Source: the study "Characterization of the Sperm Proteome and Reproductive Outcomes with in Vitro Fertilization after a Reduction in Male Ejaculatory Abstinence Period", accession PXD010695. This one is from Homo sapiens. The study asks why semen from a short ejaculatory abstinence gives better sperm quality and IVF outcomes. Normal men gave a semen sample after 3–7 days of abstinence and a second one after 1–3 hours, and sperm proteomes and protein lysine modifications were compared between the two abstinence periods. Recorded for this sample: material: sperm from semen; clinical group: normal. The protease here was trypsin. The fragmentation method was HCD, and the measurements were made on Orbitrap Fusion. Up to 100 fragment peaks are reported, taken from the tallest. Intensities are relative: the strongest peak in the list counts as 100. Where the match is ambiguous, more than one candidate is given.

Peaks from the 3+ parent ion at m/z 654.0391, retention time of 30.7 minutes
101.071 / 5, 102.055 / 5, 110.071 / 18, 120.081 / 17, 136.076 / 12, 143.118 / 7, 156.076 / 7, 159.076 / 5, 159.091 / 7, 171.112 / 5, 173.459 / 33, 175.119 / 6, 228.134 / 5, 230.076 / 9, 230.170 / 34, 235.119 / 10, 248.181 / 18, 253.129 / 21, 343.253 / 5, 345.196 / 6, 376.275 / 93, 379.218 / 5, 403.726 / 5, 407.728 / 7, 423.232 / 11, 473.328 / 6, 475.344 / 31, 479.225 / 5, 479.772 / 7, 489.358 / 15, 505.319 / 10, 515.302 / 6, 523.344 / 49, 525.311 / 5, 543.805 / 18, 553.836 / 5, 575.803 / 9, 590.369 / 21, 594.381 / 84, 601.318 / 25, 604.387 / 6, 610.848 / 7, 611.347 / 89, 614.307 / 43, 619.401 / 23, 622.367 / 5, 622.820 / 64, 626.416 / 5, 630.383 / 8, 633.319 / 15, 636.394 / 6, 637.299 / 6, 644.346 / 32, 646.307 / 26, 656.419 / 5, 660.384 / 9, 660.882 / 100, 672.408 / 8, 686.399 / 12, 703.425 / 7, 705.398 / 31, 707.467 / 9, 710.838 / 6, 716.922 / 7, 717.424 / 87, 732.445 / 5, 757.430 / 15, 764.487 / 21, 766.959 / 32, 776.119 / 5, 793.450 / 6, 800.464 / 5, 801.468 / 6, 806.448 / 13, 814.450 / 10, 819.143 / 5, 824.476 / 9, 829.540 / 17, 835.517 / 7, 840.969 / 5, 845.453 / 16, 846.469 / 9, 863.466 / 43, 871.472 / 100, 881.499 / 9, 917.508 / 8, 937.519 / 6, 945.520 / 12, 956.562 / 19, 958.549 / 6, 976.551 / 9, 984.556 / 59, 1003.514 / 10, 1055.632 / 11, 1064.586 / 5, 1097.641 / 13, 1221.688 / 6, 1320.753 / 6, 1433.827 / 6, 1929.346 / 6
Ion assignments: y1 +K(+229.16) = 376.28, y2 +V = 475.34, y3 +D = 590.37, y4 +N(+0.98) = 705.40, y5 +T = 806.45, y5^2 = 403.73, y6 +G = 863.47, y7 +I = 976.55, b1 +(+229.16)-D = 345.20, b3 +LG = 515.30, b4 +E = 644.35, b5 +I = 757.43, b6 +G = 814.45, b7 +G = 871.47, b8 +I = 984.56, b9 +I = 1097.64, y6-H2O = 845.45, y6-H2O^2 = 423.23, y7-H2O = 958.55, y7-H2O^2 = 479.77, a8 = 956.56, int. IGG = 228.13, imm(E) = 102.06, intact tag = 230.17
Proposed sequence: (+229.16)-DLGEIGGIIGTN(+0.98)DVK(+229.16) (99%)
Formula: C80[13C]8H148N18[15N]2O29
Calculated mass: 1959.0930 Da
Mass error: +1.3 ppm
Matched intensity: 33%
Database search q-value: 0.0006
Neutral mass: 1959.095 Da